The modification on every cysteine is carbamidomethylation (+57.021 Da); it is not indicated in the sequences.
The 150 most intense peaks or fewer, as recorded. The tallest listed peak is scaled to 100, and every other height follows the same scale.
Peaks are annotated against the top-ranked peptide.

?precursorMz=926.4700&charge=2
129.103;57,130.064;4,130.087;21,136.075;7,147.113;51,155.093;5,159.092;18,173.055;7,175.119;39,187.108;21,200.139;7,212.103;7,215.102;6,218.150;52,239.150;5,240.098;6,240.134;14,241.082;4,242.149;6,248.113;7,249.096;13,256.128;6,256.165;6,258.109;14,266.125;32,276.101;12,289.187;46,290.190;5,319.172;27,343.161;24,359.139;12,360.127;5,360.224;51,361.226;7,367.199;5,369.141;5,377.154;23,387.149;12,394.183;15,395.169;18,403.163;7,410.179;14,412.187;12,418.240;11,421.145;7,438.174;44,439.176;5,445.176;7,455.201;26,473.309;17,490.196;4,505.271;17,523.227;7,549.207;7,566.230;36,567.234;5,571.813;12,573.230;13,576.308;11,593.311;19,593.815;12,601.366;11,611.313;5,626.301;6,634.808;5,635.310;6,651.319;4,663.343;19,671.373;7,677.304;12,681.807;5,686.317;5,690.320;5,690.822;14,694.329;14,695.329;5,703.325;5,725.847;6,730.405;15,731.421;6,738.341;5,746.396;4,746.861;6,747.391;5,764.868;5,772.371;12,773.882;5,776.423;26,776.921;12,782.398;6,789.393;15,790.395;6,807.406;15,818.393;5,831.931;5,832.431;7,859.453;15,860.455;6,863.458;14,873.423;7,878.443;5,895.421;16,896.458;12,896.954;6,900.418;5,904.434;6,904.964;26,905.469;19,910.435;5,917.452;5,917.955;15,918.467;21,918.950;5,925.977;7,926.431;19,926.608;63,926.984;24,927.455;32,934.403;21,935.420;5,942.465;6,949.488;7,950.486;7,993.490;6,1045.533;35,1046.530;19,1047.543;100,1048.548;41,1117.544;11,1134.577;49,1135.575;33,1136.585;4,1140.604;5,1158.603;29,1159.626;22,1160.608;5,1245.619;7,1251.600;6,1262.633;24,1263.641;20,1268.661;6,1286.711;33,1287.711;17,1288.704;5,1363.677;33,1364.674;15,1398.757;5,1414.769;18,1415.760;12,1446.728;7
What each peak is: 129.103 y1-18; 130.087 y1-17; 147.113 y1; 159.092 imm W; 173.055 b1; 200.139 y2-18; 218.150 y2; 256.165 internal LAA; 289.187 y3; 290.190 y3 iso1; 360.224 y4; 361.226 y4 iso1; 369.141 internal EEQ-18; 387.149 internal EEQ; 394.183 internal QHQ; 410.179 a3; 421.145 b3-17; 438.174 b3; 439.176 b3 iso1; 473.309 y5; 549.207 b4-17; 566.230 b4; 567.234 b4 iso1; 573.230 internal WEEQ; 601.366 y6; 677.304 b5-17; 681.807 b10-17^2; 690.320 b10^2; 694.329 b5; 695.329 b5 iso1; 730.405 y7; 738.341 b11-17^2; 746.861 b11^2; 776.423 y13^2; 776.921 y13^2 iso1; 789.393 b6-18; 790.395 b6-18 iso1; 807.406 b6; 831.931 y14-17^2; 832.431 y14-17^2 iso1; 859.453 y8; 860.455 y8 iso1; 917.955 p-17^2; 993.490 b7; 1045.533 y9; 1046.530 y9 iso1; 1140.604 y10-18; 1158.603 y10; 1286.711 y11; 1287.711 y11 iso1; 1288.704 y11 iso2; 1414.769 y12
Candidate sequences:
1) [+43.0058]-EQHQKLWEEQLAAAK, almost certain
Mods: carbamylation on the N-terminus
Elemental formula: C81H126N24O26
Theoretical neutral mass: 1850.9275 Da
Backbone bonds with an ion: 14 of 14
Protein match: Glucosidase 2 subunit beta (PRKCSH, P14314)
Residues: 192-206
Organism: Homo sapiens
Neutral mass: 1850.925 Da
Order not fixed by the main ion series: none

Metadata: Sample: Homo sapiens. The sample: material: lung tissue; clinical group: lung squamous cell carcinoma tumor; method: label-free LC-MS/MS, Q Exactive, basic reversed-phase fractionation; fraction: bRPLC fraction 12. For digestion, trypsin was used. Fragmentation technique: HCD.